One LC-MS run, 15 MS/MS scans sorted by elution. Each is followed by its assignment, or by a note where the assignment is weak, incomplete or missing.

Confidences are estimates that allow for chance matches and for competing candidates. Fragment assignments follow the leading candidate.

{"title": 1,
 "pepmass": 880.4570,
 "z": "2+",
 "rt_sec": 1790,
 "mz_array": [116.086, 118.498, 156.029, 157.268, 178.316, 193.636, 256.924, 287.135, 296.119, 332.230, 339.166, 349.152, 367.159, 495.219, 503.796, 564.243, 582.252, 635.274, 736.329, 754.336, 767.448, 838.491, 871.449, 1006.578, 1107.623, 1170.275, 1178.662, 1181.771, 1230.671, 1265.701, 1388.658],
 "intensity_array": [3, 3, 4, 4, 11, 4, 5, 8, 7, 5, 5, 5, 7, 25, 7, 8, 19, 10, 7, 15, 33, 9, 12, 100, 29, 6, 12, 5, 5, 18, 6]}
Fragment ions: 767.448: y7, 838.491: y8, 1006.578: y10, 503.796: y10++, 1107.623: y11, 1178.662: y12, 1265.701: y13, 296.119: b3, 367.159: b4, 495.219: b5, 582.252: b6, 754.336: b8, 349.152: b4-H2O, 564.243: b6-H2O, 635.274: b7-H2O, 736.329: b8-H2O, 339.166: a4, 871.449: precursor-H2O++, 287.135: int. SAQ
What it could be:
1. [Gln->pyro-Glu]-QPSAQSATPAAPAARPQK 90%
Precursor error: -1.0 ppm
Share of listed intensity explained: 85%
Bonds covered: 8 of 17

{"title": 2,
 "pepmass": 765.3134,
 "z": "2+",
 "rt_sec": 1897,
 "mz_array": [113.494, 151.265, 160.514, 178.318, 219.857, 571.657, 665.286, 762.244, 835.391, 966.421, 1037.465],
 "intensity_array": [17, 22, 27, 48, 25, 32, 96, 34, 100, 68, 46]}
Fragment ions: 665.286: y7, 835.391: y9, 966.421: y10, 1037.465: y11
What it could be:
1. TDM[Oxidation]EAMGLGDGSSSR 90%
Precursor error: -0.7 ppm
Share of listed intensity explained: 60%
Bonds covered: 4 of 14

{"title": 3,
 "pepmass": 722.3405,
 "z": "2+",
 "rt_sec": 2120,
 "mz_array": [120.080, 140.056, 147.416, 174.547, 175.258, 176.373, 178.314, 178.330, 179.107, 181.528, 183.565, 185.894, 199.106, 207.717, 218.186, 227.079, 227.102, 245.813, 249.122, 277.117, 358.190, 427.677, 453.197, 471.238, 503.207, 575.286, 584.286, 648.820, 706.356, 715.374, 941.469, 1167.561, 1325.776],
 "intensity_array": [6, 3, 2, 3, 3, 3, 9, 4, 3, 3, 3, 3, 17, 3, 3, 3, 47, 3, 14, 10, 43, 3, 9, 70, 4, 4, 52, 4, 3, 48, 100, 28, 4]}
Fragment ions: 715.374: y7, 358.190: y7++, 941.469: y9, 471.238: y9++, 1167.561: y11, 584.286: y11++, 277.117: b2, 575.286: y11-H2O++, 249.122: a2, 199.106: int. EP-CO, 227.102: int. EP, 453.197: int. EPEP, 120.080: immonium F
What it could be:
1. FEPEPEPPASSTR 90%
Precursor error: -0.9 ppm
Share of listed intensity explained: 87%
Bonds covered: 3 of 12

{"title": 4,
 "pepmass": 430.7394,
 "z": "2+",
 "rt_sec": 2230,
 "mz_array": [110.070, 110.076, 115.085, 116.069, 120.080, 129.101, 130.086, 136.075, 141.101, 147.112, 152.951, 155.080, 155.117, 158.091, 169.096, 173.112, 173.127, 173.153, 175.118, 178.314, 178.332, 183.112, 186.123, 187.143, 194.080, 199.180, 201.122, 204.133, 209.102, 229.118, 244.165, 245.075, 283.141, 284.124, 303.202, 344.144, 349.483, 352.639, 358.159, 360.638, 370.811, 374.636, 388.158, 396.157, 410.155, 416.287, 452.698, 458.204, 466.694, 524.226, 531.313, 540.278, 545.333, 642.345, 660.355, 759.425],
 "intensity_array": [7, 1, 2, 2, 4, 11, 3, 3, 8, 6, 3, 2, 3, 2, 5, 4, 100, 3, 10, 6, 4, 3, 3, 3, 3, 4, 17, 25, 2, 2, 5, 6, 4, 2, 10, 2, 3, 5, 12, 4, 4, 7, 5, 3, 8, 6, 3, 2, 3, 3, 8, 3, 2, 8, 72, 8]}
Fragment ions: 147.112: y1, 204.133: y2, 303.202: y3, 416.287: y4, 531.313: y5, 660.355: y6, 759.425: y7, 201.122: b2, 129.101: y1-H2O, 130.086: y1-NH3, 186.123: y2-H2O, 642.345: y6-H2O, 183.112: b2-H2O, 173.127: a2, 229.118: int. VE, 245.075: int. ED, 344.144: int. VED, 358.159: int. EDL
What it could be:
1. TVEDLVGK 99%
Precursor error: -1.0 ppm
Share of listed intensity explained: 67%
Bonds covered: 7 of 7

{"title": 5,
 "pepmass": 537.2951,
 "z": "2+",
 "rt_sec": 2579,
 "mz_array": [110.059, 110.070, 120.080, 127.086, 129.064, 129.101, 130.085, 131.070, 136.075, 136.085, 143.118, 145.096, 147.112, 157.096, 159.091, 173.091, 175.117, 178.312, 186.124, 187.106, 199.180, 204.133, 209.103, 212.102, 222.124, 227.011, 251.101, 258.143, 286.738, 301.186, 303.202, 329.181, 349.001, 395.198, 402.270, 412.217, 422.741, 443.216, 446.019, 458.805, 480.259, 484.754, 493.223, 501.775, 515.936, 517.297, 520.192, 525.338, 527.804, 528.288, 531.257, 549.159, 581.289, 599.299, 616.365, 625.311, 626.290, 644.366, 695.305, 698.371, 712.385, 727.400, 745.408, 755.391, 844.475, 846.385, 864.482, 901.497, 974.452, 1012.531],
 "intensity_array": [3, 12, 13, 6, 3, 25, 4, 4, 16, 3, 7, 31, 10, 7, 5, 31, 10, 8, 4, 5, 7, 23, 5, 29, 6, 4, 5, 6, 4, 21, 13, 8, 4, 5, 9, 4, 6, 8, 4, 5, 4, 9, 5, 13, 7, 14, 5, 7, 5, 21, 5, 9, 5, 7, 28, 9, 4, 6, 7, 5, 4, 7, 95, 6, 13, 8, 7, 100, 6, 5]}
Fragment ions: 147.112: y1, 204.133: y2, 303.202: y3, 402.270: y4, 517.297: y5, 616.365: y6, 745.408: y7, 844.475: y8, 422.741: y8++, 901.497: y9, 501.775: y10++, 173.091: b2, 329.181: b4, 129.101: y1-H2O, 130.085: y1-NH3, 186.124: y2-H2O, 187.106: y2-NH3, 727.400: y7-H2O, 212.102: b3-H2O, 145.096: a2, 301.186: a4, 528.288: precursor-H2O++, 157.096: int. GV, 258.143: int. TGV, 443.216: int. VEVD
What it could be:
1. ATGVEVDVVGK 99%
Precursor error: -0.7 ppm
Share of listed intensity explained: 66%
Bonds covered: 10 of 10

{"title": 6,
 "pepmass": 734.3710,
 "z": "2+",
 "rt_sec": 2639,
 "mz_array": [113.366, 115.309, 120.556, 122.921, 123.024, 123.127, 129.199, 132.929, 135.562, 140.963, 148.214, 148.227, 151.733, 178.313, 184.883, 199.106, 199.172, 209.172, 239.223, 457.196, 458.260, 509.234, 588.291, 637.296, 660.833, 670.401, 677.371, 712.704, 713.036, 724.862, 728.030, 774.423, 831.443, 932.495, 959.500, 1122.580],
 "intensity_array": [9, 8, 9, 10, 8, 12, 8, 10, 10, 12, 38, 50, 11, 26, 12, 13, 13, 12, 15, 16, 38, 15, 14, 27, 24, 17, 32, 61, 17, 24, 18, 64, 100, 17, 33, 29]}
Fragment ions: 677.371: y6, 774.423: y7, 831.443: y8, 959.500: y9, 660.833: y12++, 509.234: b4, 637.296: b5
What it could be:
1. FPTYQGPPPPPNR 99%
Precursor error: -2.2 ppm
Share of listed intensity explained: 35%
Bonds covered: 5 of 12

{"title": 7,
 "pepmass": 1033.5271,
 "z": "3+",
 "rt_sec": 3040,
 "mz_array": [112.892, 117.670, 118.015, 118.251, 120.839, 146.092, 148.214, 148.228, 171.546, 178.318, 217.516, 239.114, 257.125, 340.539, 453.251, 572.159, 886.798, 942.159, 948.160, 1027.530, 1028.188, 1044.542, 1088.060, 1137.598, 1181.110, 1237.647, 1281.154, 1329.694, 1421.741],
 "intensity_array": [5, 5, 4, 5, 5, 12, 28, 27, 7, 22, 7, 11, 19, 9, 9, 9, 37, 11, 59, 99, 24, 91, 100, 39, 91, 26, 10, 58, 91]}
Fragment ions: 1044.542: y22++, 1088.060: y23++, 1137.598: y24++, 1181.110: y25++, 1237.647: y26++, 1329.694: y28++, 1421.741: y30++, 948.160: y30+++, 257.125: b2, 239.114: b2-H2O, 1027.530: precursor-H2O+++
What it could be:
1. QQPSPSLSVSPSPTVASASSSRPSSTASLAAR 90%
Precursor error: -1.5 ppm
Share of listed intensity explained: 74%
Bonds covered: 7 of 31

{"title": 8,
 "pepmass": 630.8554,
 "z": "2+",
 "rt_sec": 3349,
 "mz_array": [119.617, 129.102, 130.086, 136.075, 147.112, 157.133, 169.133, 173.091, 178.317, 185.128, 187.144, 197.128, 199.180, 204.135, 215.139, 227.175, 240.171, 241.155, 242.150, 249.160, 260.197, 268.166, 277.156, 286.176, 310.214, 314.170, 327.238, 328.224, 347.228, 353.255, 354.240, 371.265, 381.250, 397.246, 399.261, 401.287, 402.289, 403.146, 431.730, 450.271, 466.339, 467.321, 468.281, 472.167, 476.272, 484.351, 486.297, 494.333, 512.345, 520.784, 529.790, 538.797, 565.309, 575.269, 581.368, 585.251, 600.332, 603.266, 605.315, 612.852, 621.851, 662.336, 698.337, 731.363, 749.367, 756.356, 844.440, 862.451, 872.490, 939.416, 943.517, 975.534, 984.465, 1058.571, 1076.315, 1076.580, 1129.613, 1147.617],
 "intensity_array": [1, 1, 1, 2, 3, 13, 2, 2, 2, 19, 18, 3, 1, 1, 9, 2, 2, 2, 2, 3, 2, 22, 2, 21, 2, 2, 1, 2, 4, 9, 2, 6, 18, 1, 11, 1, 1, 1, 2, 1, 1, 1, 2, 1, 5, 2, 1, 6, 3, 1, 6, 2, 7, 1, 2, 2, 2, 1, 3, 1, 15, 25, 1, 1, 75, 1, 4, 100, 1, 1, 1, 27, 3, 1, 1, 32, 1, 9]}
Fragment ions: 147.112: y1, 260.197: y2, 347.228: y3, 476.272: y4, 605.315: y5, 662.336: y6, 749.367: y7, 862.451: y8, 431.730: y8++, 975.534: y9, 1076.580: y10, 538.797: y10++, 1147.617: y11, 185.128: b2, 286.176: b3, 399.261: b4, 512.345: b5, 129.102: y1-H2O, 130.086: y1-NH3, 731.363: y7-H2O, 844.440: y8-H2O, 1058.571: y10-H2O, 529.790: y10-H2O++, 1129.613: y11-H2O, 565.309: y11-H2O++, 268.166: b3-H2O, 381.250: b4-H2O, 494.333: b5-H2O, 581.368: b6-H2O, 157.133: a2, 371.265: a4, 484.351: a5, 621.851: precursor-H2O++, 173.091: int. AT, 187.144: int. TI-CO, 197.128: int. TI-H2O, 199.180: int. IL-CO, 215.139: int. TI, 227.175: int. IL, 310.214: int. TIL-H2O, 328.224: int. TIL, 403.146: int. SGEE
What it could be:
1. LATILSGEESIK 99%
Precursor error: -0.8 ppm
Share of listed intensity explained: 88%
Bonds covered: 11 of 11

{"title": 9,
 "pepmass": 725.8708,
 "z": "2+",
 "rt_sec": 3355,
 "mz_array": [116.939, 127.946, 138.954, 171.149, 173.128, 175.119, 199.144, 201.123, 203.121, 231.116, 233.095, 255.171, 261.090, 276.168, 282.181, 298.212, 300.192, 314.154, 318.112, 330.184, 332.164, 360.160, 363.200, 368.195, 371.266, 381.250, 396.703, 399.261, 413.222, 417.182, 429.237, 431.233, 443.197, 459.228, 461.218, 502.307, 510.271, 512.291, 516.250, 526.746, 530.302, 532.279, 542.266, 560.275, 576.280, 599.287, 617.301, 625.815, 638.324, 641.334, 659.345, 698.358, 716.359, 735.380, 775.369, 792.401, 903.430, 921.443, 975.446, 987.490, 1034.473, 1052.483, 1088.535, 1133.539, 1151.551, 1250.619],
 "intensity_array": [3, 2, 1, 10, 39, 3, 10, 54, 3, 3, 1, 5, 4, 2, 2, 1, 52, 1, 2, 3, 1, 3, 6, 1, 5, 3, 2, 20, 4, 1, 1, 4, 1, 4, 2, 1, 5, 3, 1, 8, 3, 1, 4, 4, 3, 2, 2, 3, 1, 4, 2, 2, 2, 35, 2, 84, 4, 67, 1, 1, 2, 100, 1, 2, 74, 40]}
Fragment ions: 175.119: y1, 276.168: y2, 363.200: y3, 510.271: y4, 638.324: y5, 735.380: y6, 368.195: y6++, 792.401: y7, 396.703: y7++, 921.443: y8, 1052.483: y9, 526.746: y9++, 1151.551: y10, 576.280: y10++, 1250.619: y11, 625.815: y11++, 201.123: b2, 300.192: b3, 399.261: b4, 530.302: b5, 659.345: b6, 716.359: b7, 1088.535: b10, 775.369: y7-NH3, 903.430: y8-H2O, 1034.473: y9-H2O, 1133.539: y10-H2O, 617.301: y11-NH3++, 282.181: b3-H2O, 381.250: b4-H2O, 512.291: b5-H2O, 641.334: b6-H2O, 698.358: b7-H2O, 173.128: a2, 371.266: a4, 502.307: a5, 171.149: int. VV-CO, 199.144: int. VV, 203.121: int. VM-CO, 231.116: int. VM, 233.095: int. ME-CO, 261.090: int. ME, 298.212: int. VVV, 318.112: int. MEG, 330.184: int. VVM, 360.160: int. VME, 417.182: int. VMEG, 459.228: int. VVME
What it could be:
1. TVVVMEGPQFSTR 99%
Precursor error: -1.1 ppm
Share of listed intensity explained: 94%
Bonds covered: 11 of 12

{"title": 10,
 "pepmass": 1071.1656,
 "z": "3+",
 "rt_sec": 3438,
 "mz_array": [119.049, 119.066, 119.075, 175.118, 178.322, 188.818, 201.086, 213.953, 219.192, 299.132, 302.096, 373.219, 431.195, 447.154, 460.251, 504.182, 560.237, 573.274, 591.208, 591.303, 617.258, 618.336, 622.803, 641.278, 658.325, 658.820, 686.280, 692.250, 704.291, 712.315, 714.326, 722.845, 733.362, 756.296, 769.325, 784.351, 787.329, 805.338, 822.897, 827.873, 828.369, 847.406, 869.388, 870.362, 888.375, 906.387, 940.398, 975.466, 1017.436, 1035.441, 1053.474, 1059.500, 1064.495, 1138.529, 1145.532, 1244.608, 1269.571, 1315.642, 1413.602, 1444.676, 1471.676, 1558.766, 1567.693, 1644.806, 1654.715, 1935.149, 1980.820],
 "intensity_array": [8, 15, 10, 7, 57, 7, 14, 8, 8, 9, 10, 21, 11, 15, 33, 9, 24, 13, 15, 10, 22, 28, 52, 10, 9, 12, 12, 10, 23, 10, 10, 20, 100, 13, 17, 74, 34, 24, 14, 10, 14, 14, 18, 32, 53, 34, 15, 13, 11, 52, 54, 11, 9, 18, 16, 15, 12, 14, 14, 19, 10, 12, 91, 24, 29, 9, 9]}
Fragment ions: 175.118: y1, 373.219: y3, 460.251: y4, 847.406: y7, 975.466: y8, 1138.529: y9, 1269.571: y10, 1413.602: y12, 1567.693: y14, 784.351: y14++, 1654.715: y15, 827.873: y15++, 618.336: b6, 733.362: b7, 1145.532: b11, 573.274: b11++, 1244.608: b12, 622.803: b12++, 1315.642: b13, 658.325: b13++, 1444.676: b14, 722.845: b14++, 1644.806: b16, 822.897: b16++, 714.326: b14-NH3++, 201.086: int. AE, 299.132: int. PNS, 828.369: y15++ isotope
What it could be:
1. RGYAAVDPNSNVAELSPGGSMYQQQMSPTR 99%
Precursor error: -2.3 ppm
Share of listed intensity explained: 49%
Bonds covered: 16 of 29

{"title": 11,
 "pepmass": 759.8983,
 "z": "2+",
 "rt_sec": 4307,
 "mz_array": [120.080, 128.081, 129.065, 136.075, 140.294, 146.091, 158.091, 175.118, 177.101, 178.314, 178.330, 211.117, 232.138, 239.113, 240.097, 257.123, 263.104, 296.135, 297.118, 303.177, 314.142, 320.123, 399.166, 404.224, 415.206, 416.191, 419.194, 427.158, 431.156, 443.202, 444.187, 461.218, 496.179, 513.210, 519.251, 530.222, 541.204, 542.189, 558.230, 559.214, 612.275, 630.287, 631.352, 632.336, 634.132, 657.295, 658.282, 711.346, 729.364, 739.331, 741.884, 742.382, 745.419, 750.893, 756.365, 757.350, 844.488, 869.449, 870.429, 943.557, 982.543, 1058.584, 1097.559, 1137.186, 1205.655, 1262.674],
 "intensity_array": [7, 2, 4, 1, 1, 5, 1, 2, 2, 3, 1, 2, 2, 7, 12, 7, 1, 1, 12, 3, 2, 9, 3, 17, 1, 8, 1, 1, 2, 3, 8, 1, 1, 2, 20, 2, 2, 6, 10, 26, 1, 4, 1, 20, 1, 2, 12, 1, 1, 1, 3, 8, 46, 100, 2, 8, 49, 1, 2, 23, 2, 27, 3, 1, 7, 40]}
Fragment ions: 175.118: y1, 232.138: y2, 303.177: y3, 404.224: y4, 519.251: y5, 632.336: y6, 745.419: y7, 844.488: y8, 943.557: y9, 1058.584: y10, 1205.655: y11, 1262.674: y12, 257.123: b2, 314.142: b3, 461.218: b4, 158.091: y1-NH3, 239.113: b2-H2O, 240.097: b2-NH3, 296.135: b3-H2O, 297.118: b3-NH3, 443.202: b4-H2O, 444.187: b4-NH3, 558.230: b5-H2O, 559.214: b5-NH3, 657.295: b6-H2O, 658.282: b6-NH3, 756.365: b7-H2O, 757.350: b7-NH3, 869.449: b8-H2O, 870.429: b8-NH3, 982.543: b9-H2O, 1097.559: b10-H2O, 750.893: precursor-H2O++, 129.065: int. AG, 263.104: int. FD, 320.123: int. GFD, 419.194: int. GFDV, 120.080: immonium F
What it could be:
1. QQGFDVVLIDTAGR 99%
Precursor error: -1.2 ppm
Share of listed intensity explained: 88%
Bonds covered: 12 of 13

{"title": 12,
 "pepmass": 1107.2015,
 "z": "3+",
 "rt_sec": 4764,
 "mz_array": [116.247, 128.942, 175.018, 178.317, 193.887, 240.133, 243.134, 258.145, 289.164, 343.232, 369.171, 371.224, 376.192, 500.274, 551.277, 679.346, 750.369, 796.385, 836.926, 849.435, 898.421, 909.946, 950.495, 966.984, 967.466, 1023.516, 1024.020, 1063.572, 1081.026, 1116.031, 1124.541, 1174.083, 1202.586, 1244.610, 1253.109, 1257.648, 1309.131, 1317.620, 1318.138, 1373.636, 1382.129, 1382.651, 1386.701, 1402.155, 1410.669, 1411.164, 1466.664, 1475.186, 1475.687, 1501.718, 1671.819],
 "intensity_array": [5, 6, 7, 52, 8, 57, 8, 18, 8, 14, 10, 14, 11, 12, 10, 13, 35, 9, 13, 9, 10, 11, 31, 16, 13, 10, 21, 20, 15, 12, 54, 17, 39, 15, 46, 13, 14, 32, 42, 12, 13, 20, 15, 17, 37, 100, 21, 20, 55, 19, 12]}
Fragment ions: 551.277: y5, 679.346: y6, 750.369: y7, 849.435: y8, 950.495: y9, 1063.572: y10, 1257.648: y12, 1386.701: y13, 1671.819: y16, 909.946: y17++, 966.984: y18++, 1023.516: y19++, 1081.026: y20++, 1124.541: y21++, 1174.083: y22++, 1202.586: y23++, 1253.109: y24++, 1317.620: y25++, 1410.669: y27++, 1475.186: y28++, 258.145: b3, 371.224: b4, 500.274: b5, 1501.718: b15, 1116.031: y21-NH3++, 1244.610: y24-NH3++, 1309.131: y25-NH3++, 1373.636: y26-NH3++, 1402.155: y27-NH3++, 1466.664: y28-NH3++, 240.133: b3-H2O, 898.421: b9-H2O, 343.232: a4, 243.134: int. LE, 1024.020: y19++ isotope, 1411.164: y27++ isotope, 1475.687: y28++ isotope
What it could be:
1. GSLLEGEETGVSDLNFGIDEGHLTVAQSTTSR 50%
2. GSLLEGEETGVSDINFGIDEGHLTVAQSTTSR 50%
The I/L forms fit the peaks equally well.

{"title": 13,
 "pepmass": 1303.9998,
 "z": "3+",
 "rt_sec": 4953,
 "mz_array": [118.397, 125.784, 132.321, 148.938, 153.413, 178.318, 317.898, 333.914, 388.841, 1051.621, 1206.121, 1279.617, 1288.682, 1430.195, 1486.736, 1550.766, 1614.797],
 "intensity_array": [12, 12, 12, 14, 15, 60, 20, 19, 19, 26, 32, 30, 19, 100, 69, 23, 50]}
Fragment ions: 1206.121: y22++, 1430.195: y26++, 1486.736: y27++, 1550.766: y28++, 1614.797: y29++, 1051.621: b10
What it could be:
1. VAGLLEVQQISDVM[Oxidation]SIQDENTFTRPVYAGNAISTVK 60%
2. another sequence or form 40%

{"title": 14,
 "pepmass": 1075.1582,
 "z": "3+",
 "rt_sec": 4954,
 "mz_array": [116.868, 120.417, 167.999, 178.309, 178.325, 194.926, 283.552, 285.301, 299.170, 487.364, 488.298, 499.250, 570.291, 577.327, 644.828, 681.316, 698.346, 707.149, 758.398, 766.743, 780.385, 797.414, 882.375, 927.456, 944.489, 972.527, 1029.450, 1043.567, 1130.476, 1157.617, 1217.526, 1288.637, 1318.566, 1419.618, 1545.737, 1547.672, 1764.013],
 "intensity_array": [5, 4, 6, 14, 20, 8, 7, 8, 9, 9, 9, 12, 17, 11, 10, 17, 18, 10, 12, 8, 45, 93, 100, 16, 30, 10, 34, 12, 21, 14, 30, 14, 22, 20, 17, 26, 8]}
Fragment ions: 882.375: y7, 1029.450: y8, 1130.476: y9, 1217.526: y10, 1318.566: y11, 1419.618: y12, 1547.672: y14, 758.398: b8, 972.527: b10, 1043.567: b11, 1157.617: b12, 1288.637: b13, 644.828: b13++, 1545.737: b16, 499.250: b5-H2O, 299.170: int. IAN
What it could be:
1. RMGATGLATIANMGAEMGATTSTFPYSDNMR 90%
Precursor error: -1.2 ppm
Share of listed intensity explained: 50%
Bonds covered: 13 of 30

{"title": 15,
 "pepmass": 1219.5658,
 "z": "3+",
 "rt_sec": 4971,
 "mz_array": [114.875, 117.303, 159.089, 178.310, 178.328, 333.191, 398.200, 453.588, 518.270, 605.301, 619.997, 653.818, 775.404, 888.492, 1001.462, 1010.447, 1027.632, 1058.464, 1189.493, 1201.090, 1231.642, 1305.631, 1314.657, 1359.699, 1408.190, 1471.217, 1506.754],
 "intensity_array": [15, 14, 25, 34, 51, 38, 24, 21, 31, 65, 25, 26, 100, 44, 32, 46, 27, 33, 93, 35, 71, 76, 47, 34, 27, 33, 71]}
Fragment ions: 333.191: y2, 518.270: y4, 605.301: y5, 775.404: y7, 888.492: y8, 1231.642: y11, 1359.699: y12, 1506.754: y13, 1189.493: b11, 1010.447: b19++, 159.089: immonium W
What it could be:
1. ASDSGVFEHQMPGGQYTNLMFQSQQLGLSGQWK 90%
Precursor error: -1.9 ppm
Share of listed intensity explained: 54%
Bonds covered: 10 of 32

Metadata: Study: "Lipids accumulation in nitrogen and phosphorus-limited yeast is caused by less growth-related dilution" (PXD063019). Organisms in this study: Yarrowia lipolytica and Rhodotorula toruloides. Sample details: strain: IFO0880; material: cells; method: label-free data-dependent acquisition, Orbitrap Fusion Lumos. The sample was digested using trypsin. Spectra were acquired by HCD fragmentation.